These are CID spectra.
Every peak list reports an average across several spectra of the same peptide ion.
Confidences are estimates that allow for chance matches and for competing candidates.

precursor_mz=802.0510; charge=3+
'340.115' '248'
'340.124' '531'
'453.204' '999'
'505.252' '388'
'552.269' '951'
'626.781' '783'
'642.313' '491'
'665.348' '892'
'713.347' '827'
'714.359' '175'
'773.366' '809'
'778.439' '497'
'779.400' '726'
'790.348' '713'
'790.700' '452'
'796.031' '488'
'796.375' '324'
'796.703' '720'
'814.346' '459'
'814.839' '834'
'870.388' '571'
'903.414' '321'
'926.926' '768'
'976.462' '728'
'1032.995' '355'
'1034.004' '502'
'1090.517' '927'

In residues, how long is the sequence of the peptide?
21 residues long.

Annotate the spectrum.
{"505.252": "y5", "642.313": "y6", "713.347": "y7", "626.781": "y11 2+", "870.388": "y15 2+", "926.926": "y16 2+", "976.462": "y17 2+", "1032.995": "y18 2+", "1090.517": "y19 2+", "340.124": "b3", "453.204": "b4", "552.269": "b5", "665.348": "b6", "778.439": "b7", "796.031": "precursor-H2O 3+", "796.375": "precursor-NH3 3+", "714.359": "y7 isotope", "796.703": "precursor-NH3 3+ isotope"}

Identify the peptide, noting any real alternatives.
SHDIVLLC(cam)VDC(cam)HEIAHSAAEK
Posterior probability: 99%

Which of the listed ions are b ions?
b3, b4, b5, b6 and b7.

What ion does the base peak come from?
The ion b4 accounts for m/z 453.204: the first 4 residues (SHDI), charge 1+.

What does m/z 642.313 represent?
The peak at m/z 642.313 is assigned to y6, which represents the last 6 residues (HSAAEK), charge 1+.

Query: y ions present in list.
y5, y6, y7, y11, y15, y16, y17, y18 and y19.